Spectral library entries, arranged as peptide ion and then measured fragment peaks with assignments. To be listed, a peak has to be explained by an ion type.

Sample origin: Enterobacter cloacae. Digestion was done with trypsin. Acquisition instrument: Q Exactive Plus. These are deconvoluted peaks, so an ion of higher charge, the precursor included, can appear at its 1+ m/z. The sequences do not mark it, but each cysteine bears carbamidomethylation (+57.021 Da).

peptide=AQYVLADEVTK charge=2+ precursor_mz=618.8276
86.097 30 imm L/I
129.103 13 y1-H2O+
136.076 14 imm Y
147.113 13 y1+
172.108 6 a2+
183.077 44 b2-NH3+
200.103 100 b2+
235.145 14 YV-CO internal
248.161 14 y2+
263.138 11 YV internal
330.166 6 EVT internal
347.229 9 y3+
363.166 34 b3+
391.198 17 QYV internal
476.273 13 y4+
591.300 13 y5+
662.337 38 y6+
775.420 69 y7+
874.489 42 y8+
1037.552 73 y9+
1147.604 7 y10-H2O+
Match confidence: 99%

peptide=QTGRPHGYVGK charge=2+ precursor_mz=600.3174
84.082 12 imm K-NH3
129.103 17 y1-H2O+
130.087 5 y1-NH3+
136.076 5 imm Y
147.113 8 y1+
186.124 8 y2-H2O+
204.135 34 y2+
303.204 15 y3+
426.216 7 b4-NH3+
440.217 10 b8-H2O++
443.237 4 b4+
523.289 8 y5+
591.316 29 precursor-H2O++
677.345 6 b6+
717.347 14 b7-NH3+
734.373 8 b7+
757.407 5 y7+
869.440 15 a8+
880.406 4 b8-NH3+
897.436 26 b8+
968.509 13 a9+
970.527 9 y9+
979.476 5 b9-NH3+
996.505 21 b9+
1035.517 6 b10-H2O+
1053.523 20 b10+
1199.638 100 precursor+
Match confidence: 99%